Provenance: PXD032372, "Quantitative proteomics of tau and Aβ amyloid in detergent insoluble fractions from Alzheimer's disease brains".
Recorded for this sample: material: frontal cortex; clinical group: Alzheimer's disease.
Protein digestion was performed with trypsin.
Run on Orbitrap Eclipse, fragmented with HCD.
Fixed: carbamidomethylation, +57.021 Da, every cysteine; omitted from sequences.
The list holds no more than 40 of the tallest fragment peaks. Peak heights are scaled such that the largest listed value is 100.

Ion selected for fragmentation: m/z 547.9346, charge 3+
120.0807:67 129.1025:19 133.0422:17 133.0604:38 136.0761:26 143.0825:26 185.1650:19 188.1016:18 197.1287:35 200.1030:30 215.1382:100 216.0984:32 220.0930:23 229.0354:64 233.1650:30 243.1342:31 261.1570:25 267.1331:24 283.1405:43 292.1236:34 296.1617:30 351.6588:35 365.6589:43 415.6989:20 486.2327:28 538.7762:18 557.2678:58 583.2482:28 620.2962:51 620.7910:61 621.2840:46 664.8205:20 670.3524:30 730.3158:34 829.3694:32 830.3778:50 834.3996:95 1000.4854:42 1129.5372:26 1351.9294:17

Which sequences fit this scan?
ELAAQEGLCIAHSDK
Conf.: very strong
Alternative assignments: none in contention

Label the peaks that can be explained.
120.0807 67 n/a
129.1025 19 y1-H2O
133.0422 17 immonium C(cam)
133.0604 38 n/a
136.0761 26 n/a
143.0825 26 n/a
185.1650 19 n/a
188.1016 18 n/a
197.1287 35 n/a
200.1030 30 n/a
215.1382 100 a2
216.0984 32 n/a
220.0930 23 n/a
229.0354 64 n/a
233.1650 30 n/a
243.1342 31 b2
261.1570 25 n/a
267.1331 24 n/a
283.1405 43 n/a
292.1236 34 n/a
296.1617 30 b3-H2O
351.6588 35 n/a
365.6589 43 n/a
415.6989 20 y7++
486.2327 28 y4
538.7762 18 n/a
557.2678 58 y5
583.2482 28 n/a
620.2962 51 y11-H2O++
620.7910 61 y11-NH3++
621.2840 46 n/a
664.8205 20 y12++
670.3524 30 y6
730.3158 34 n/a
829.3694 32 n/a
830.3778 50 y7
834.3996 95 n/a
1000.4854 42 y9
1129.5372 26 y10
1351.9294 17 n/a